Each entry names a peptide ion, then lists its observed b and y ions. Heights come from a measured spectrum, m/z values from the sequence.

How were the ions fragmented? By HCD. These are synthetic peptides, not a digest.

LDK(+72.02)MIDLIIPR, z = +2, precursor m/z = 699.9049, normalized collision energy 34
175.119, 34% (y(1))
229.118, 21% (b(2))
272.172, 62% (y(2))
385.256, 33% (y(3))
429.234, 91% (b(3))
498.340, 25% (y(4))
560.275, 17% (b(4))
611.424, 54% (y(5))
726.451, 95% (y(6))
788.386, 7% (b(6))
839.535, 96% (y(7))
970.575, 100% (y(8))
1170.692, 24% (y(9))
1285.718, 11% (y(10))

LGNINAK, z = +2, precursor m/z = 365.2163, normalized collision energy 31
147.113, 5% (y(1))
171.113, 22% (b(2))
218.150, 3% (y(2))
280.164, 4% (y(5)²⁺)
285.156, 1% (b(3))
308.674, 1% (y(6)²⁺)
332.193, 23% (y(3))
398.240, 1% (b(4))
445.277, 1% (y(4))
512.283, 1% (b(5))
559.320, 100% (y(5))
583.320, 1% (b(6))

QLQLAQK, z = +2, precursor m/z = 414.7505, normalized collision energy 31
147.113, 100% (y(1))
242.150, 27% (b(2))
275.171, 27% (y(2))
294.179, 12% (y(5)²⁺)
346.208, 73% (y(3))
350.721, 1% (y(6)²⁺)
370.208, 7% (b(3))
459.293, 85% (y(4))
483.293, 6% (b(4))
587.351, 78% (y(5))
700.435, 34% (y(6))

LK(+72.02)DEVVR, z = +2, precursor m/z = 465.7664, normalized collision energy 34
175.119, 20% (y(1))
274.187, 6% (y(2))
314.207, 7% (b(2))
373.256, 11% (y(3))
409.224, 5% (y(6)²⁺)
429.234, 3% (b(3))
502.298, 27% (y(4))
558.277, 1% (b(4))
617.325, 100% (y(5))
817.441, 56% (y(6))

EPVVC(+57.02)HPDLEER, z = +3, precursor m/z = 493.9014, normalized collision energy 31
175.119, 100% (y(1))
227.103, 2% (b(2))
304.162, 27% (y(2))
326.171, 7% (b(3))
331.161, 2% (y(5)²⁺)
379.688, 9% (y(6)²⁺)
425.239, 5% (b(4))
448.217, 14% (y(7)²⁺)
528.232, 17% (y(8)²⁺)
546.288, 8% (y(4))
577.767, 24% (y(9)²⁺)
627.301, 8% (y(10)²⁺)
661.315, 4% (y(5))
722.329, 1% (b(6))
758.368, 50% (y(6))
895.427, 3% (y(7))
1047.493, 1% (b(9))
1055.458, 1% (y(8))

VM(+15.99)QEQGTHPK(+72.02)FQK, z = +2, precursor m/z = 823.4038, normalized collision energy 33
147.113, 27% (y(1))
247.111, 51% (b(2))
375.170, 18% (b(3))
422.240, 23% (y(3))
719.409, 100% (y(5))
773.870, 24% (y(12)²⁺)
1014.537, 34% (y(8))